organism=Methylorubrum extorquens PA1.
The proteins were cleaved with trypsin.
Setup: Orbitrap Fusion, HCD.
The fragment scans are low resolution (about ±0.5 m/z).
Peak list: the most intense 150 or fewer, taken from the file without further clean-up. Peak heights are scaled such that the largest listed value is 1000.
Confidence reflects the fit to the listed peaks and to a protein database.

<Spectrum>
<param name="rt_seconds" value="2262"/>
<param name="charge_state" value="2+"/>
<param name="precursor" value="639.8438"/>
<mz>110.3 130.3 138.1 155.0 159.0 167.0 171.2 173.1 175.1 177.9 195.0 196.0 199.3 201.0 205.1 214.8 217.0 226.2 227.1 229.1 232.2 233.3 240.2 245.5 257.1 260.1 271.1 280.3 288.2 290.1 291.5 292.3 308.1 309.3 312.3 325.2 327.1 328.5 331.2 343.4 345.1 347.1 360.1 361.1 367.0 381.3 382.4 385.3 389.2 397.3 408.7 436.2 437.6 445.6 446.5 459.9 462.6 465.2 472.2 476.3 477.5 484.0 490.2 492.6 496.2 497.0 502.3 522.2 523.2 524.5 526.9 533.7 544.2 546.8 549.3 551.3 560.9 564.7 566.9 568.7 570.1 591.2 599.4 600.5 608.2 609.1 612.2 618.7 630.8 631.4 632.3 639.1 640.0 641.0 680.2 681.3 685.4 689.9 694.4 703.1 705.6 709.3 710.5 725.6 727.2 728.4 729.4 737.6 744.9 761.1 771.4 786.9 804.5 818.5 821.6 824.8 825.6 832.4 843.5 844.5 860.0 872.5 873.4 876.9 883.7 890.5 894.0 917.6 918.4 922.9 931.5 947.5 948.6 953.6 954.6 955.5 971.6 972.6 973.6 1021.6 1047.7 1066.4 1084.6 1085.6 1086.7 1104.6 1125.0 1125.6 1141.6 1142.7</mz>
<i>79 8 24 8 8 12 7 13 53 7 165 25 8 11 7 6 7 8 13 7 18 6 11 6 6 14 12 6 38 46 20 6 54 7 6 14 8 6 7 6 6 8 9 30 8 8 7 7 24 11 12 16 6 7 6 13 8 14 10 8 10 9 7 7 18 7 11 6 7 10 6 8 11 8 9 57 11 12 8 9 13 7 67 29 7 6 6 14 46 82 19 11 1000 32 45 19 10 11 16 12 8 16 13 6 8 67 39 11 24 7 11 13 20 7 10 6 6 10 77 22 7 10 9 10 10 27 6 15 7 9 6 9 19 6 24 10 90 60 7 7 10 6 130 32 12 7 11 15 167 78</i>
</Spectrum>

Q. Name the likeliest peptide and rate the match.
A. HGLQDEPITIR
Posterior probability: 99%

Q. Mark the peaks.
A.
y1	175.1
b2	195.0
y2-NH3	271.1
a3	280.3
y2	288.2
b3-H2O	290.1
b3	308.1
y3	389.2
b4	436.2
b9 2+	496.2
y4	502.3
b5	551.3
y5	599.4
y5 M+1	600.5
parent-H2O 2+	630.8
b6	680.2
b6 M+1	681.3
y6	728.4
y6 M+1	729.4
y7	843.5
y7 M+1	844.5
b8-H2O	872.5
b8	890.5
y8-H2O	953.6
y8	971.6
y8 M+1	972.6
y9	1084.6
y9 M+1	1085.6
b10	1104.6
y10	1141.6
y10 M+1	1142.7

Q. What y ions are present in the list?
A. y1, y2, y3, y4, y5, y6, y7, y8, y9 and y10.

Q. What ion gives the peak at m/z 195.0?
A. That's b2 at m/z 195.0, in other words the first 2 residues (HG), charge 1+.